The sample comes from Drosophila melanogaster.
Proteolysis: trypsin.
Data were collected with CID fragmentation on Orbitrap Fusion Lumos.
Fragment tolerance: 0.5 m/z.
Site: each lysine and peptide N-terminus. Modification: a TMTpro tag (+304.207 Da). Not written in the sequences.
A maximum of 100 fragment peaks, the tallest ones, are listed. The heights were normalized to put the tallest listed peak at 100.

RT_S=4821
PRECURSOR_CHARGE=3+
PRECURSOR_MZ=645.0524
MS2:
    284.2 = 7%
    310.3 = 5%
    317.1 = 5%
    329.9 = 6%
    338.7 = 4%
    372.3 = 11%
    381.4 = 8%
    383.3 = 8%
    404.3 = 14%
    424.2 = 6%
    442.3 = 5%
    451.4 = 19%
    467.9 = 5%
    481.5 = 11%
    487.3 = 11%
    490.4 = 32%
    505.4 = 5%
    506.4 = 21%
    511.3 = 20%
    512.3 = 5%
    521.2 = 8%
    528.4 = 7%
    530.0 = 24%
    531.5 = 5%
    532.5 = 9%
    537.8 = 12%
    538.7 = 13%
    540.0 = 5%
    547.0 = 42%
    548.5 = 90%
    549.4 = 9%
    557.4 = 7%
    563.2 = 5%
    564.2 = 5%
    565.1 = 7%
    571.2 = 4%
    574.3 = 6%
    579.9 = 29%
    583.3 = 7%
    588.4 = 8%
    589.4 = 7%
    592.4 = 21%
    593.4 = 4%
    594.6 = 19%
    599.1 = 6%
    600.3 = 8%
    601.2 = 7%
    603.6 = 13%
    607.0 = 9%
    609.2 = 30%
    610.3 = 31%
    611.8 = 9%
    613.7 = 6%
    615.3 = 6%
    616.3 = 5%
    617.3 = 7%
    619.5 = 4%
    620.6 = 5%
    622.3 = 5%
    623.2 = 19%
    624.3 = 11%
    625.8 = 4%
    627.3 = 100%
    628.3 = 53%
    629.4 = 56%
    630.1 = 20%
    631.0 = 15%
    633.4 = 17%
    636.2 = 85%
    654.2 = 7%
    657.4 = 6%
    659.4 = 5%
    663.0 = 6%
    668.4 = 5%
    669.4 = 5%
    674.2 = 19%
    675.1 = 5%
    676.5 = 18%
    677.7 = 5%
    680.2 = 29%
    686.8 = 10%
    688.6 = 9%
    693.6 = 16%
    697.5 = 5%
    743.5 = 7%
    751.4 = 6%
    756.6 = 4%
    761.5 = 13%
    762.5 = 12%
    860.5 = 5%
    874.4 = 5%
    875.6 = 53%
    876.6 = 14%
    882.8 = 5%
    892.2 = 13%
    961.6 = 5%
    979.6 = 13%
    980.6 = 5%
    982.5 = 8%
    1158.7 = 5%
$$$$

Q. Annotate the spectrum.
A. 404.3 [b1] | 451.4 [y1] | 481.5 [y6^2] | 487.3 [b6^2] | 506.4 [b7-H2O^2] | 530.0 [y7^2] | 548.5 [y2] | 549.4 [y2 M+1] | 579.9 [b8^2] | 629.4 [b9^2] | 676.5 [y3] | 693.6 [b10^2] | 875.6 [b5] | 876.6 [b5 M+1] | 961.6 [y6] | 1158.7 [b8]

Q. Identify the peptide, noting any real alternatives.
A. VPFNLPGEVQPK
How sure: high

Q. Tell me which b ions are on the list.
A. b1, b5, b6, b8, b9 and b10.

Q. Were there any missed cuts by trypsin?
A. No missed cleavages.

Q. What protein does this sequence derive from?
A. DUF4794 domain-containing protein (Dmel\CG14564, Q9VNY3), residues 49 to 60; number of other genes with the same peptide: 1.

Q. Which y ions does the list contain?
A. y1, y2, y3, y6 and y7.